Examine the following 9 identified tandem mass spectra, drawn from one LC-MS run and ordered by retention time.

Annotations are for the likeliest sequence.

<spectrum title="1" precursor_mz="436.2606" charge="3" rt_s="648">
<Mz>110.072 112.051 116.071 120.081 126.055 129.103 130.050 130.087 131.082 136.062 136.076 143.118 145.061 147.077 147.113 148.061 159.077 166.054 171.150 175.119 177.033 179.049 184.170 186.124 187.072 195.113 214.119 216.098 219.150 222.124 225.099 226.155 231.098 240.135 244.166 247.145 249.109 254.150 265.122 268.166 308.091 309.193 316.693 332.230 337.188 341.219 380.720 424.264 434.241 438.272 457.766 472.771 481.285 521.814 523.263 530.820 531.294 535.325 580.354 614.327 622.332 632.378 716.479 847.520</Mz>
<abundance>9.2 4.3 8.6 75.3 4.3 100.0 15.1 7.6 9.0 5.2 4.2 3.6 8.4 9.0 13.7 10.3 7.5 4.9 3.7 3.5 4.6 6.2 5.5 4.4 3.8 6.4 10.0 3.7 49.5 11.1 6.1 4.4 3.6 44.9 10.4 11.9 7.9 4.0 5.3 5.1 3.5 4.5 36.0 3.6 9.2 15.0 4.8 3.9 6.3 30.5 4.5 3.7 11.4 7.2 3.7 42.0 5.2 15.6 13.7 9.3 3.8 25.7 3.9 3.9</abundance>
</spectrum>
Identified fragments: imm F 120.081 | y1-H2O 129.103 | y1-NH3 130.087 | y1 147.113 | a2 219.150 | b2 247.145 | y3 332.230 | y7 2+ 424.264 | y8-NH3 2+ 472.771 | y8 2+ 481.285 | y9 2+ 530.820 | y10 2+ 580.354 | y6 716.479 | y7 847.520
Peptide candidates: {"FVVNMKQKGKK": 0.99}

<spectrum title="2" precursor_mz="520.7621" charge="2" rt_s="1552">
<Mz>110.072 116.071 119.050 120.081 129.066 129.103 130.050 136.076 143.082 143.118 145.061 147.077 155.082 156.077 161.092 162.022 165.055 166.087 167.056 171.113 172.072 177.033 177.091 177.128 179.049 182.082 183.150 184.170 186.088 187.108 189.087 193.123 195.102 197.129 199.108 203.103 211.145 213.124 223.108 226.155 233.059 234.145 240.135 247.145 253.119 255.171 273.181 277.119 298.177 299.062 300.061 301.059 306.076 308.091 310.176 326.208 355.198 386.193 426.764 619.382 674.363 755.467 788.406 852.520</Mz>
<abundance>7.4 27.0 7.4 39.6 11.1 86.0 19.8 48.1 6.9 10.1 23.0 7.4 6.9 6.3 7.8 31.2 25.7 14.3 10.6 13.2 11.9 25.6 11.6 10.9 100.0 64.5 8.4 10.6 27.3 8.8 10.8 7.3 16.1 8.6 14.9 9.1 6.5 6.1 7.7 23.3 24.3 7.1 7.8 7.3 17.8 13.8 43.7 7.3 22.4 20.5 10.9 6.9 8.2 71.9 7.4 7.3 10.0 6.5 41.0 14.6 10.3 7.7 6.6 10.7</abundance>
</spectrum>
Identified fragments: imm F 120.081 | imm Y 136.076 | b2 172.072 | y1 182.082 | y2 253.119 | b8-NH3 2+ 386.193 | b7 674.363 | b8 788.406
Peptide candidates: {"NGGKVFANAY": 0.90}

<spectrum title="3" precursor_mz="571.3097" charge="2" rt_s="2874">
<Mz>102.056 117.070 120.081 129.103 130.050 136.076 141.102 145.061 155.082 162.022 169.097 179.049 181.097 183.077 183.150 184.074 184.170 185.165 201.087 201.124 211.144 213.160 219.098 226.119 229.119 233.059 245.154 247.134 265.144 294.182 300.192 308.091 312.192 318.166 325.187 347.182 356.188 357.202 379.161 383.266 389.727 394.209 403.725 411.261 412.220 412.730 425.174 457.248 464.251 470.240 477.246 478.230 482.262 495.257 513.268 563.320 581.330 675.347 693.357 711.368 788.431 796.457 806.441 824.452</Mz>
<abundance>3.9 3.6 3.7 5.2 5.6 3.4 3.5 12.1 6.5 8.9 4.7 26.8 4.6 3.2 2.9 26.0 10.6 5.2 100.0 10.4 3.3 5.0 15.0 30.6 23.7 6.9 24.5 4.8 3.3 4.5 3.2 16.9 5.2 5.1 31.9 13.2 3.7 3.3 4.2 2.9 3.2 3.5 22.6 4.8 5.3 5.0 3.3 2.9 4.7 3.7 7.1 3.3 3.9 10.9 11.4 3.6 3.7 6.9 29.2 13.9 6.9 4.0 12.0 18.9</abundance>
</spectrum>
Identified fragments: imm E 102.056 | LV-CO internal 185.165 | y2-H2O 201.087 | VE-CO internal 201.124 | LV internal 213.160 | y2 219.098 | b2 226.119 | VE internal 229.119 | PTL-H2O internal 294.182 | PTL internal 312.192 | y3 318.166 | b3 325.187 | b4-H2O 394.209 | PTLV internal 411.261 | b4 412.220 | b5-H2O 495.257 | b5 513.268 | b7-H2O 693.357 | b7 711.368 | a8 796.457 | b8-H2O 806.441 | b8 824.452
Peptide candidates: {"PQVSTPTLVEA": 0.90}

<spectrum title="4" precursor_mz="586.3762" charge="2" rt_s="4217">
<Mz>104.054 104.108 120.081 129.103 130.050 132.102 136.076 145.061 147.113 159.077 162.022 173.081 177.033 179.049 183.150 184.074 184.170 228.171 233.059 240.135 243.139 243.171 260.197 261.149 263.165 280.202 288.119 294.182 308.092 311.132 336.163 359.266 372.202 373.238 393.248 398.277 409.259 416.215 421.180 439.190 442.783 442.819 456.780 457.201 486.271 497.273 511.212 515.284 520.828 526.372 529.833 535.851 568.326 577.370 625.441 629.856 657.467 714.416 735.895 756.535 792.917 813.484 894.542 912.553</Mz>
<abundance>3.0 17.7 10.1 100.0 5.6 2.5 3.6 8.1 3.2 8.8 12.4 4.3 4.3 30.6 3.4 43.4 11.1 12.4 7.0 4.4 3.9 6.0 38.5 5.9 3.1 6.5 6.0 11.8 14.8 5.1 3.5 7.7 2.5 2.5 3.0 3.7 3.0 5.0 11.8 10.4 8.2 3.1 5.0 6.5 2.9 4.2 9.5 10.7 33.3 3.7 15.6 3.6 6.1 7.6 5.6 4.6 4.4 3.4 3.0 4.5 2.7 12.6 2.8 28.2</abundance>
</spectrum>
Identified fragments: y1 132.102 | b2 159.077 | y2-NH3 243.171 | y2 260.197 | b3 288.119 | y3 359.266 | VKAV internal 398.277 | b4 416.215 | y8 2+ 442.819 | b9 2+ 456.780 | b5-H2O 497.273 | b5 515.284 | b10 2+ 520.828 | y10 2+ 535.851 | precursor-H2O 2+ 577.370 | y6 657.467 | b7 714.416 | y7 756.535 | b8 813.484 | b9-H2O 894.542 | b9 912.553
Peptide candidates: {"TGEKVKAVVKL": 0.99}

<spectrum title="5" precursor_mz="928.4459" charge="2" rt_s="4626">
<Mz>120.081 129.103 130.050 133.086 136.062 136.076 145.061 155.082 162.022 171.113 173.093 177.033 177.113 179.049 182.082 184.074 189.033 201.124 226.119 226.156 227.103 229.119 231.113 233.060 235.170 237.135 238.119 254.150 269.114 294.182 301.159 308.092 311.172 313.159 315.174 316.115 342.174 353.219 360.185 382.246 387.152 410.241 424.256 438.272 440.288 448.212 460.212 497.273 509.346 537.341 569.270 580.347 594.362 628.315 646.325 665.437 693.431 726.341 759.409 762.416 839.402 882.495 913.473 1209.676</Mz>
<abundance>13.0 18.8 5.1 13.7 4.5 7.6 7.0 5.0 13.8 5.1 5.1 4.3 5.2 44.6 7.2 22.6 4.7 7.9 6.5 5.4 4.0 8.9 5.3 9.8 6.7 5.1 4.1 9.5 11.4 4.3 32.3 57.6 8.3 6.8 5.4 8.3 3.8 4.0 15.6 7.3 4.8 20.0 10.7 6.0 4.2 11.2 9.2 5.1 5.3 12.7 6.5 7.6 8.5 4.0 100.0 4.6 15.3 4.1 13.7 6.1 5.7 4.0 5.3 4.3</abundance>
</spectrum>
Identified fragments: imm F 120.081 | imm Y 136.076 | y1 182.082 | b2 237.135 | y2 269.114 | b6 569.270 | b10 839.402
Peptide candidates: {"VHTGSSGAAATQSLFTASY": 0.90}

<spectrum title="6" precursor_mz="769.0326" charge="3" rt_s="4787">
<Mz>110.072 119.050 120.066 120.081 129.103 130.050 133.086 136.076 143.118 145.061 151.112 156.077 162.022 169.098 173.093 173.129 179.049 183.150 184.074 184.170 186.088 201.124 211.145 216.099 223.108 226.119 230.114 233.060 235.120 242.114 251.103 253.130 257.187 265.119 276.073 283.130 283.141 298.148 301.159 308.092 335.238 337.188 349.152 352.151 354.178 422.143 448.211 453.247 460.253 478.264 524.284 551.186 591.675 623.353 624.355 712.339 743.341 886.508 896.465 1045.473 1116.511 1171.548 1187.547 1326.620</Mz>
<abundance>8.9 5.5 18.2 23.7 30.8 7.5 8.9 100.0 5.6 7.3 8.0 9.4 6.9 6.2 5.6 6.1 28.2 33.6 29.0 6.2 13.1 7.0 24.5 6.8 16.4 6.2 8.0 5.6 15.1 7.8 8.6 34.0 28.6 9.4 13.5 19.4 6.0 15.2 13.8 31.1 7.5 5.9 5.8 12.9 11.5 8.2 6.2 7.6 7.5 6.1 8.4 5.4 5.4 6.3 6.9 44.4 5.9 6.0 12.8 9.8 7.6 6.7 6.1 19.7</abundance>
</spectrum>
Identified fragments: imm H 110.072 | y1 120.066 | imm F 120.081 | imm Y 136.076 | b2 186.088 | SGA internal 216.099 | y2-H2O 265.119 | y2 283.130 | b3 349.152 | y3-H2O 352.151 | b11 1045.473 | b12 1116.511 | b13 1187.547
Peptide candidates: {"GQYVHTGSSGAAATQSLFTASYT": 0.90}

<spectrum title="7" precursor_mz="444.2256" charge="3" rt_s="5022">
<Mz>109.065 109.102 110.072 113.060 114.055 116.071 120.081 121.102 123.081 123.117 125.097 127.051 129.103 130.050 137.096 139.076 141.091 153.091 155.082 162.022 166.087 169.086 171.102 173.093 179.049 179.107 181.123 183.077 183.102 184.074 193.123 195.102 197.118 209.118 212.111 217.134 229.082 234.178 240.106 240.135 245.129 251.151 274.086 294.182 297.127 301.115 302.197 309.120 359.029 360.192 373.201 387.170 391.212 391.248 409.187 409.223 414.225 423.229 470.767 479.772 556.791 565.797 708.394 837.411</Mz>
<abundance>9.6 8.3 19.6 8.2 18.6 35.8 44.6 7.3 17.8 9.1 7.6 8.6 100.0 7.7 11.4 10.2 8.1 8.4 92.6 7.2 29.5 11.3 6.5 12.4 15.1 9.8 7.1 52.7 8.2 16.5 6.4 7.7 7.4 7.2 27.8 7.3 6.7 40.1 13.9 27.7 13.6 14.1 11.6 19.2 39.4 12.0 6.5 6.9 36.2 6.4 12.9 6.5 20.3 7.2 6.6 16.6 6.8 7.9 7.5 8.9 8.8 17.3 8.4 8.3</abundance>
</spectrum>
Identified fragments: imm H 110.072 | imm F 120.081 | y1 166.087 | a2 173.093 | b2-H2O 183.077 | y2 294.182 | y7-H2O 2+ 414.225 | y3 423.229 | y8-H2O 2+ 470.767 | y8 2+ 479.772 | y10-H2O 2+ 556.791 | y10 2+ 565.797 | y6 708.394
Peptide candidates: {"EAGDLHTALEKF": 0.99}

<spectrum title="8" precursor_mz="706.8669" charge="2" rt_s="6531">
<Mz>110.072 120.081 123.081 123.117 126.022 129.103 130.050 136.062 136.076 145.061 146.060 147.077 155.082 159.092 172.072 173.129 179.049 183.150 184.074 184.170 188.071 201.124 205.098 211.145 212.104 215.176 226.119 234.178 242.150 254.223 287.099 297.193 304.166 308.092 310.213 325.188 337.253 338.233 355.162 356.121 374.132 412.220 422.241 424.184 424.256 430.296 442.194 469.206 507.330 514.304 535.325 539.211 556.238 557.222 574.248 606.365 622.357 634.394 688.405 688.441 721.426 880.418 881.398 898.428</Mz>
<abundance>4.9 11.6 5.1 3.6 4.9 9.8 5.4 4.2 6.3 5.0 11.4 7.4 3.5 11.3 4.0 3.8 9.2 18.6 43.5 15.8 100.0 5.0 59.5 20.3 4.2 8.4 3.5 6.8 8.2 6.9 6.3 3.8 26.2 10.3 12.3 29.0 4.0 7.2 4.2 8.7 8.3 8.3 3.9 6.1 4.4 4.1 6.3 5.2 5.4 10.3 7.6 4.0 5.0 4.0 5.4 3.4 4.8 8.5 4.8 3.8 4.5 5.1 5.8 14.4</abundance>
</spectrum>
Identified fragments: y2 147.077 | b2 155.082 | b3 212.104 | a4 297.193 | b4 325.188 | b5 412.220 | b7 622.357
Peptide candidates: {"PGGISPLQQMVASGA": 0.90}

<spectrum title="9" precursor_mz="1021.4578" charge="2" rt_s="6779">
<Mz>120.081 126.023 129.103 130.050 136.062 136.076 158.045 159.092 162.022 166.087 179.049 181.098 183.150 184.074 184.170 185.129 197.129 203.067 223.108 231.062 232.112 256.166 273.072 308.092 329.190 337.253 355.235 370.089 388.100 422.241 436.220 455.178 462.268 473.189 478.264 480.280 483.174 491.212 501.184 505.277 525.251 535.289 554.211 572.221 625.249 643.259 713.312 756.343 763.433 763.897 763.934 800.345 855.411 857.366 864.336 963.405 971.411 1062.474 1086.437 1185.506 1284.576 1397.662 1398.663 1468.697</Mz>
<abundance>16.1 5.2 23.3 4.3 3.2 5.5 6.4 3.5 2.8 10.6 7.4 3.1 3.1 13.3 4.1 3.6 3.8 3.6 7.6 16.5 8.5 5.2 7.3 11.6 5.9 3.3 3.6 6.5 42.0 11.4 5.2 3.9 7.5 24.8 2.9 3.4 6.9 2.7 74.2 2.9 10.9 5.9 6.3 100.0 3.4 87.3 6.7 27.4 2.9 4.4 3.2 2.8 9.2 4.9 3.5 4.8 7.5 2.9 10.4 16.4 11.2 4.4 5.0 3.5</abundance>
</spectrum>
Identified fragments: imm F 120.081 | y1 166.087 | a2 203.067 | y2 223.108 | b2 231.062 | y4 422.241 | b4-H2O 455.178 | b4 473.189 | y5 525.251 | y7 713.312 | y8 800.345 | y9 857.366 | y10 971.411 | y11 1086.437 | y12 1185.506 | y13 1284.576 | y14 1397.662 | y14 13C 1398.663 | y15 1468.697
Peptide candidates: {"DDELTALVVDNGSGMCKAGF": 0.90}

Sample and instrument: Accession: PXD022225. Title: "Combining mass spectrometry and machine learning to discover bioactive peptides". The sample was prepared from Mus musculus. Keep in mind that nobody digested this sample with a protease before measuring it. Precursors were fragmented using HCD.